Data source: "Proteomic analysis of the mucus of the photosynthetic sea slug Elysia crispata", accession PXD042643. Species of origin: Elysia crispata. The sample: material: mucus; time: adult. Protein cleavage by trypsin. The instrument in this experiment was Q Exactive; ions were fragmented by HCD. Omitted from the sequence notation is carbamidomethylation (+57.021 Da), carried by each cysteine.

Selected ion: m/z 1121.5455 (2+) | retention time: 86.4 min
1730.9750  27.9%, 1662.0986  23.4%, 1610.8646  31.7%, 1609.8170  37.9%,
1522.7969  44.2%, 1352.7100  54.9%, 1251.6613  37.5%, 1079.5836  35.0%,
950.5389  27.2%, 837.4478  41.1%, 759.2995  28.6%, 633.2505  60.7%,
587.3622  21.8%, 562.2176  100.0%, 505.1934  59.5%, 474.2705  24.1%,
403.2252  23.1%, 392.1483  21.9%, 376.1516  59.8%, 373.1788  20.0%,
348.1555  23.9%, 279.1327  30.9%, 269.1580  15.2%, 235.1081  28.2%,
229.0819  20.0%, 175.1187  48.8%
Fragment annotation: 175.1187 is y1, 403.2252 is y3, 474.2705 is y4, 587.3622 is y5, 837.4478 is y7, 950.5389 is y8, 1079.5836 is y9, 1251.6613 is y11, 1352.7100 is y12, 1522.7969 is y14, 1609.8170 is y15, 229.0819 is b2, 376.1516 is b3, 505.1934 is b4, 562.2176 is b5, 633.2505 is b6, 759.2995 is b8-H2O, 348.1555 is a3, 392.1483 is internal-DFE
ID: (+42.01)-ADFEGASGLTATELSYLAIDR
Match probability: 0.99
Modified residues: acetylation on the N-terminus | Molecular formula: C98H152N24O36 | Theoretical neutral mass: 2241.0801 Da | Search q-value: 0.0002 | From protein: Myosin heavy chain (RRG08_049307, A0AAE1E8I6) | Neutral mass: 2241.076 Da